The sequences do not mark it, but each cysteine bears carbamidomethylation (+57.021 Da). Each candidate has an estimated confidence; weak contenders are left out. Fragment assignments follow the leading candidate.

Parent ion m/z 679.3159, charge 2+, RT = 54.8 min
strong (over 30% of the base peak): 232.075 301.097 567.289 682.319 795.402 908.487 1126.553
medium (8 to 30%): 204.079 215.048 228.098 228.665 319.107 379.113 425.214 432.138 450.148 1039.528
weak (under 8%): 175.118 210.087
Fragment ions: y_1 +R 175.118, y_3 +SY 425.214, y_5 +AA 567.289, y_6 +D 682.319, y_7 +L 795.402, y_8 +I 908.487, y_9 +M 1039.528, y_10 +S 1126.553, b_2 +AC 232.075, b_3 +S 319.107, b_4 +M 450.148, b_3-H2O 301.097, b_4-H2O 432.138, a_2 204.079, int CSM 379.113
Ranked matches:
1. ACSMILDAASYR	0.99
PTMs: only the fixed ones
Calculated mass: 1356.6166 Da
Precursor mass error: +0.5 ppm
Share of listed intensity explained: 91%
Cleavages seen: 8 of 11
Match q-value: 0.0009
Residues whose order the peaks leave open: A1-C2, S10-Y11

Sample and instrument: Recorded for this sample: organism: Medusavirus; material: purified virus particles; extract: whole virion proteins, tryptic digest; genome: AP018495. The proteins underwent trypsin digestion. Instrument of acquisition: Q Exactive Plus.